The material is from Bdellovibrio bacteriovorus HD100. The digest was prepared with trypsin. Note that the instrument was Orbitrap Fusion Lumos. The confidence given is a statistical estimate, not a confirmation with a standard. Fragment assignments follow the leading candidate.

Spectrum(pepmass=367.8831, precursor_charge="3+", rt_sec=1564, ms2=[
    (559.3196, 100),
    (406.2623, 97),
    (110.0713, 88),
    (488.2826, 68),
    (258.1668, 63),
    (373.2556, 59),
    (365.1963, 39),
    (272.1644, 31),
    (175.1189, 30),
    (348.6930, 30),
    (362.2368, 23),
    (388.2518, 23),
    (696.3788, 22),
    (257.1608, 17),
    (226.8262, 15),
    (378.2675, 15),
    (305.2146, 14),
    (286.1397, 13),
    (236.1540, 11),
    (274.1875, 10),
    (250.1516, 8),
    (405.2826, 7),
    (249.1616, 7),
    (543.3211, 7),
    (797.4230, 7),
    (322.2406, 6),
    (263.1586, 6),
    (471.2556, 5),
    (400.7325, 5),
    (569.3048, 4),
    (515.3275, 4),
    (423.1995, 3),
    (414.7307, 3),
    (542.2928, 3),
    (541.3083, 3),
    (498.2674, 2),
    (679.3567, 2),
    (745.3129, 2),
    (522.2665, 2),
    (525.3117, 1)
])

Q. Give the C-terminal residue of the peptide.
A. R = arginine.

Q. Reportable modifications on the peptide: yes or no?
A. Yes. The peptide carries the following: a TMTpro tag on the N-terminus.

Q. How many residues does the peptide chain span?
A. Length: 7 residues.

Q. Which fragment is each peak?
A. 175.1189 [y1], 274.1875 [y2], 373.2556 [y3], 488.2826 [y4], 559.3196 [y5], 696.3788 [y6], 348.6930 [y6(2+)], 406.2623 [b1], 543.3211 [b2], 272.1644 [b2(2+)], 365.1963 [b4(2+)], 414.7307 [b5(2+)], 257.1608 [y2-17], 471.2556 [y4-17], 541.3083 [y5-18], 542.2928 [y5-17], 679.3567 [y6-17], 525.3117 [b2-18], 263.1586 [b2-18(2+)], 378.2675 [a1], 515.3275 [a2], 286.1397 [int. ADV], 423.1995 [int. HADV], 110.0713 [immonium H], 305.2146 [intact tag]

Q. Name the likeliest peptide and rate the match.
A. (+304.21)-THADVVR
Match confidence: 0.99

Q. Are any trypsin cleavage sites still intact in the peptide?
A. Zero.

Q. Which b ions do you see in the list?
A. b1, b2, b4 and b5.

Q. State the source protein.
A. Cholesterol oxidase (choA, Q6MPV4), residues 237 to 243.

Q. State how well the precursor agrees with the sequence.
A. Calc. m/z 367.8827, error +1.1 ppm.